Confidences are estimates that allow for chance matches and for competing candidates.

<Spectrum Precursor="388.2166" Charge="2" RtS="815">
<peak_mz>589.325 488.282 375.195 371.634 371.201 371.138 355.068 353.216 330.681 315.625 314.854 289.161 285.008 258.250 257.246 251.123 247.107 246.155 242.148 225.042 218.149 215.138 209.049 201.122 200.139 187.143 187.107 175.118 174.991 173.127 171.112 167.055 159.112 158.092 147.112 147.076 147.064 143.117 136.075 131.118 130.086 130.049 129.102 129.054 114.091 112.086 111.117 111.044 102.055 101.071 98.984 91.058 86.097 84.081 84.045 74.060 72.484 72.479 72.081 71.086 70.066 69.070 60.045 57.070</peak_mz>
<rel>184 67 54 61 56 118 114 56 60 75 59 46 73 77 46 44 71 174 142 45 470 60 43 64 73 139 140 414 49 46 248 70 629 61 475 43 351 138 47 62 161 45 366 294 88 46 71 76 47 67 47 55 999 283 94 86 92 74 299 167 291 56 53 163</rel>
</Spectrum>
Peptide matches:
1. SVTLEAR, probability 98%
PTMs: none; Formula: C32H58N10O12; Bonds covered: 5 of 6; Source protein: histidine kinase (NITMOv2_1865, A0A0K2GBF4); Protein's organism: Nitrospira moscoviensis; Residues whose order the peaks leave open: S1-V2
Identified fragments:
60.045,a1
72.081,immonium V
74.060,immonium T
84.045,immonium E-H2O
86.097,immonium L/I
102.055,immonium E
112.086,immonium R-NH3
158.092,y1-NH3
159.112,a2
175.118,y1
187.107,b2
246.155,y2
375.195,y3
488.282,y4
589.325,y5

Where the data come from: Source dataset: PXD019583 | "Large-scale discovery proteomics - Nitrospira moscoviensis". Species: Nitrospira moscoviensis. Experimental condition: run type: fraction series; strain: M-1; genome: NZ_CP011801.1; material: cells; medium: NOB mineral salts medium with nitrite; setting: membrane bioreactor, steady state; extract: soluble protein fraction, high pH reversed-phase fractionated; fraction: high pH fraction 1. Peptides were produced with trypsin as the protease. Measured on Q Exactive.